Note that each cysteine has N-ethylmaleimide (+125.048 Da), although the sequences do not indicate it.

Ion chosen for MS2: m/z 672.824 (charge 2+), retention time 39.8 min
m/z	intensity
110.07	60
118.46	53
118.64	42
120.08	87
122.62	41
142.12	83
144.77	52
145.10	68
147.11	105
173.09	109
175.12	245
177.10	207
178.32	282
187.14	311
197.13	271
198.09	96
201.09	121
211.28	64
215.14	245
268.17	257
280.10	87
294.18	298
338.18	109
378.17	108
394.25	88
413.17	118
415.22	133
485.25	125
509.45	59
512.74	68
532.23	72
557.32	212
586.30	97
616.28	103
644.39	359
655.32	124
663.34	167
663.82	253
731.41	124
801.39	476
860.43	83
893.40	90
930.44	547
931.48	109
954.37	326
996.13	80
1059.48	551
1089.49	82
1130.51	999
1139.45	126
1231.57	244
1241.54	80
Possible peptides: {"LTAEEQSTFYR": 0.99}
Molecular formula: C59H89N15O21
Matched intensity: 59%
Bonds covered: 9 of 10
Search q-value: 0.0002
Protein's organism: Rhodotorula toruloides
Precursor neutral mass: 1343.633 Da
Peak identities:
120.08	imm F
145.10	int(TA-CO)
173.09	int(TA)
175.12	y1
187.14	a2
197.13	b2-H2O
201.09	int(AE)
215.14	b2
268.17	b3-H2O
338.18	y2
415.22	b4
485.25	y3
586.30	y4
616.28	y10++
655.32	y5-H2O
663.82	p-H2O++
801.39	y6
930.44	y7
1059.48	y8
1130.51	y9
1231.57	y10

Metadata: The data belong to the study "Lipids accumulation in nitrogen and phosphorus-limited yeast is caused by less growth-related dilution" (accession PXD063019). Species listed for the study: Yarrowia lipolytica and Rhodotorula toruloides. Sample conditions: strain: IFO0880; material: cells; method: label-free data-dependent acquisition, Orbitrap Fusion Lumos. The proteins had been digested by trypsin. Spectra were acquired by HCD fragmentation.